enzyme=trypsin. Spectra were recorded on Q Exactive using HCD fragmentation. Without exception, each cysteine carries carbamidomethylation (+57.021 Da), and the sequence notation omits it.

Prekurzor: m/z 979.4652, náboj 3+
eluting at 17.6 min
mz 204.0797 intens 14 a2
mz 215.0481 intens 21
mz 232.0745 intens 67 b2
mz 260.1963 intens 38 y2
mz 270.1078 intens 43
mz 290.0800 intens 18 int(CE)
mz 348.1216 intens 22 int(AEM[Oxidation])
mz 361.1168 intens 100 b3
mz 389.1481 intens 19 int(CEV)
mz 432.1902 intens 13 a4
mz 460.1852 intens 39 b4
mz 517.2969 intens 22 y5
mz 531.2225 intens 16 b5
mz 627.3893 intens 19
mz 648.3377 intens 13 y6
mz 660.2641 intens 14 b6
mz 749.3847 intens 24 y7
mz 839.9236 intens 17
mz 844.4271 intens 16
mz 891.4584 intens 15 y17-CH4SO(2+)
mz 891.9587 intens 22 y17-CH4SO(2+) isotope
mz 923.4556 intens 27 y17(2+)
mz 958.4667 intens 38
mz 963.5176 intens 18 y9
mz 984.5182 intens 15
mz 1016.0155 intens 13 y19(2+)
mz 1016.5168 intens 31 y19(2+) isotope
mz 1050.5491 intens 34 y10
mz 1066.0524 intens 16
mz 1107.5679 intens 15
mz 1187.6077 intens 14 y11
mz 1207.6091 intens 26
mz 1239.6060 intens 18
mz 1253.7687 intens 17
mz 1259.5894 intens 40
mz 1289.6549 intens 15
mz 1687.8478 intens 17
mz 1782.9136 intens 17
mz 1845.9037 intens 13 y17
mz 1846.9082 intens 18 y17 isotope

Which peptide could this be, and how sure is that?
ACEVAEM[Oxidation]VGKPEIAM[Oxidation]THSTITMGAELK
ID confidence: 0.99

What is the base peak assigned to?
What appears at m/z 361.1168 is b3, namely the first 3 residues (ACE), charge 1+.

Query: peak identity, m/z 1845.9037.
Peak m/z 1845.9037 -> y17: the last 17 residues (PEIAMTHSTITMGAELK), charge 1+.

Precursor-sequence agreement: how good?
With a calculated m/z of 979.4673, the error comes to -2.1 ppm.